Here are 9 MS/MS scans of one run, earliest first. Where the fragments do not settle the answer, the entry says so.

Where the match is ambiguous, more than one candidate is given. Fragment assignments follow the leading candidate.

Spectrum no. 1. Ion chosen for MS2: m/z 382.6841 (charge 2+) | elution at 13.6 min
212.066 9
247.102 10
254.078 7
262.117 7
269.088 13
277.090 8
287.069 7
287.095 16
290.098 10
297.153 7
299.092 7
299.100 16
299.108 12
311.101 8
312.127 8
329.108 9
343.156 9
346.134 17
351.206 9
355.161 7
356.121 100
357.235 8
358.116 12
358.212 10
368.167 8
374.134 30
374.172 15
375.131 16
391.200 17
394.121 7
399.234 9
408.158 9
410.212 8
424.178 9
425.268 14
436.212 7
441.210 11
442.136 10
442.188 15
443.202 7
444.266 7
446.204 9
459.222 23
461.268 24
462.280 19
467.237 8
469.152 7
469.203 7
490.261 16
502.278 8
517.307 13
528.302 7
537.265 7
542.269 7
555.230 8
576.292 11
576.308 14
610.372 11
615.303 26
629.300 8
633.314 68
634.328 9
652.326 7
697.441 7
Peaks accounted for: 374.172: precursor-NH3++, 461.268: y4, 576.292: y5, 615.303: y6-H2O, 633.314: y6
ID: MGDNSIK (confidence 0.60)

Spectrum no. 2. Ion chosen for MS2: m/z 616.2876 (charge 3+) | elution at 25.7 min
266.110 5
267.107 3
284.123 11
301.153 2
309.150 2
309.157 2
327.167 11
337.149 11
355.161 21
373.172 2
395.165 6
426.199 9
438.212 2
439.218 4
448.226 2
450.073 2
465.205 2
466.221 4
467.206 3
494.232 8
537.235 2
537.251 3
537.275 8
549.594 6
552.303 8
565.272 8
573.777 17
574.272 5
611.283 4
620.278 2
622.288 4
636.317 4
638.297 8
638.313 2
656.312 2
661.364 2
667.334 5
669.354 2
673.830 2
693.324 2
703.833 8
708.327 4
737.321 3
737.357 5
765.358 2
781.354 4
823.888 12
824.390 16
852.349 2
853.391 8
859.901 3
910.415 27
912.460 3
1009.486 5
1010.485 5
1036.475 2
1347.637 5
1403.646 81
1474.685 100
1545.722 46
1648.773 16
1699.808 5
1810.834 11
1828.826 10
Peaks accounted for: nothing assigned
ID: none found

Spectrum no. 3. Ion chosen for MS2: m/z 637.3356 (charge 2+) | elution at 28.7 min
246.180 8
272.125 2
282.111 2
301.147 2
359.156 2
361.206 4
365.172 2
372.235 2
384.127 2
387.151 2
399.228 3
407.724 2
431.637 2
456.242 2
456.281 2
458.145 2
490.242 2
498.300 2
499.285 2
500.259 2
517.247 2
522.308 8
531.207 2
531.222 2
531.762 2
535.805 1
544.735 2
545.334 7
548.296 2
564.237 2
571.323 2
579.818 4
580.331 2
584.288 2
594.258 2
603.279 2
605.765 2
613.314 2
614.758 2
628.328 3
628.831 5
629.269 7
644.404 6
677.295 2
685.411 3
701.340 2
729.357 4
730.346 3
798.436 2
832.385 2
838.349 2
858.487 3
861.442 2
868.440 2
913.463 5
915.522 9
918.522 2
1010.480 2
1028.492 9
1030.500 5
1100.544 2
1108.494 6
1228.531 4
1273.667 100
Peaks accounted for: nothing assigned
ID: no reliable match

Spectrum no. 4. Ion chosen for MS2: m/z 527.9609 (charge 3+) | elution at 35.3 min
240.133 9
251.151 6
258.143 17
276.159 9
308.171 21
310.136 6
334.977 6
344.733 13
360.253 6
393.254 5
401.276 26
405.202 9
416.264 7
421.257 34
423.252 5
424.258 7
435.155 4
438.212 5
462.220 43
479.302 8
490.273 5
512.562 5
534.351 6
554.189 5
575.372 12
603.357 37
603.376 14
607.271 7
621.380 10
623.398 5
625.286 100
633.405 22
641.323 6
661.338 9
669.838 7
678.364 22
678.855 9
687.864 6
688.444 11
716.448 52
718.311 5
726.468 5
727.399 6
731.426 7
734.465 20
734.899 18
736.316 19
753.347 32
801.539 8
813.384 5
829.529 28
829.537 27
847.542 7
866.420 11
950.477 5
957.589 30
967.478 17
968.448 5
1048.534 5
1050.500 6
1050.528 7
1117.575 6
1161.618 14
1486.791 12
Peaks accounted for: nothing assigned
ID: no reliable match

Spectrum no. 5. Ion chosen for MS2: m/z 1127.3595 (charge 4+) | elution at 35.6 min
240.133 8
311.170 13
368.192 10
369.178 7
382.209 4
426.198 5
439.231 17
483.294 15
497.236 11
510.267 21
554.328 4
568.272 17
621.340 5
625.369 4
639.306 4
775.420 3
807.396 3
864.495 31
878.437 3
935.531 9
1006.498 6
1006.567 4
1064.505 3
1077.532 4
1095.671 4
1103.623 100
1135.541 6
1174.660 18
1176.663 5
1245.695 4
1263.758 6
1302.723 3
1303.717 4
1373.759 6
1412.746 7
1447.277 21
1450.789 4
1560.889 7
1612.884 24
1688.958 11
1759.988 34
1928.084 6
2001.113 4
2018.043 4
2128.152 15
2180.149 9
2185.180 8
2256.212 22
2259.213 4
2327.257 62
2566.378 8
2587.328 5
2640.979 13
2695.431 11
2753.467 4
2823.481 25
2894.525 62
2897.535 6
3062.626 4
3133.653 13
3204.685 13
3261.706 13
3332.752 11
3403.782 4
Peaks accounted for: nothing assigned
ID: unassigned

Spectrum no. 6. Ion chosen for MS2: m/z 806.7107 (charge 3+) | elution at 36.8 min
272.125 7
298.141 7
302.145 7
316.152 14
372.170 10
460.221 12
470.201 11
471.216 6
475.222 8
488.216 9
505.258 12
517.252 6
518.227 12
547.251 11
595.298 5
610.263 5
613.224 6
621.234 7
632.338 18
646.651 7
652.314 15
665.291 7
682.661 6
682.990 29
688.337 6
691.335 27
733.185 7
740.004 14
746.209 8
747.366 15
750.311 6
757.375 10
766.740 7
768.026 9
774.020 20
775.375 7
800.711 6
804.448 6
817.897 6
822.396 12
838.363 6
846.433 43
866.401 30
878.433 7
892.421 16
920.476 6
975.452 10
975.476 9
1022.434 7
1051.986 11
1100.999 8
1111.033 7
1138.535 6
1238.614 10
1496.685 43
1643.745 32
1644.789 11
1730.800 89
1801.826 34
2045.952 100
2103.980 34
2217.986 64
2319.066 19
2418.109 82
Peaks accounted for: nothing assigned
ID: no confident match
Part of the spectrum fits: VTDGPFASFNGSVEYVDEEKAR, 3+, precursor 806.38. Ions: 316.152: b3, 632.338: y5, 747.366: y6, 846.433: y7, 1138.535: y9

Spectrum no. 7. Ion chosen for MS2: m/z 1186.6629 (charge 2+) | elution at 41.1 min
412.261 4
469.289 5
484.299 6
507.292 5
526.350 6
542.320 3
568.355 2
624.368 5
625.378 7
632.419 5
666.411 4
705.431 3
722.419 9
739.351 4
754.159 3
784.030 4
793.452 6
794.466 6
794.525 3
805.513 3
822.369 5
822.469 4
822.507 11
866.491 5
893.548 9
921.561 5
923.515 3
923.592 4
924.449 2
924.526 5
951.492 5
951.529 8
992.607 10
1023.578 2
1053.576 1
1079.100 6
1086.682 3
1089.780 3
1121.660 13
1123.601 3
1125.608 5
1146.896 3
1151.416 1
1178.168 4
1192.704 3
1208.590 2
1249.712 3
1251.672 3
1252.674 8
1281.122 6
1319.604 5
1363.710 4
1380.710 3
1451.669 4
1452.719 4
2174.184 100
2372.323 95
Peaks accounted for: nothing assigned
ID: unassigned

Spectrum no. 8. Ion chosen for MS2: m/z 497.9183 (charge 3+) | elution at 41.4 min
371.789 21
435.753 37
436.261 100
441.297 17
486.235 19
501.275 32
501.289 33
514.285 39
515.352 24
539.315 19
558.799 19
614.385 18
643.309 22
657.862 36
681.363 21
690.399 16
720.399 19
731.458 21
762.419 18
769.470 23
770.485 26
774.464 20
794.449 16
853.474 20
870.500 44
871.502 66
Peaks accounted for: nothing assigned
ID: no reliable match

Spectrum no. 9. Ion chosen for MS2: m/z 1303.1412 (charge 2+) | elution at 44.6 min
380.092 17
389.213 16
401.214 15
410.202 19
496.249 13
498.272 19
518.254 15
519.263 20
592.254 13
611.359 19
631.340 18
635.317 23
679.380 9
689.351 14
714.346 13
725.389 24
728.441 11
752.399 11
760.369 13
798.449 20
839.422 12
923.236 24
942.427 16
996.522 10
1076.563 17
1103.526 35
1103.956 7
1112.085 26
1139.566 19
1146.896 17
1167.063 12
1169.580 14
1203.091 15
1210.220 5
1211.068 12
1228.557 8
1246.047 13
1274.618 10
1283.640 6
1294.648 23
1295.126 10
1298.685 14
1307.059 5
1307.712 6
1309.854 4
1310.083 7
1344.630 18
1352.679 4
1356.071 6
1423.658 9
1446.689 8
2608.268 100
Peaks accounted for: nothing assigned
ID: no reliable match

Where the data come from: Sample species: Caulobacter vibrioides NA1000. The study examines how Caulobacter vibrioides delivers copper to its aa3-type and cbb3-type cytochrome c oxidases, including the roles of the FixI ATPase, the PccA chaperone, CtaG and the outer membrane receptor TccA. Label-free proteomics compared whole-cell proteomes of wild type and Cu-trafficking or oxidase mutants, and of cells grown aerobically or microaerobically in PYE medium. Sample conditions: strain: NA1000; material: whole cells. Proteins were subjected to digestion with trypsin. MS used: timsTOF Pro.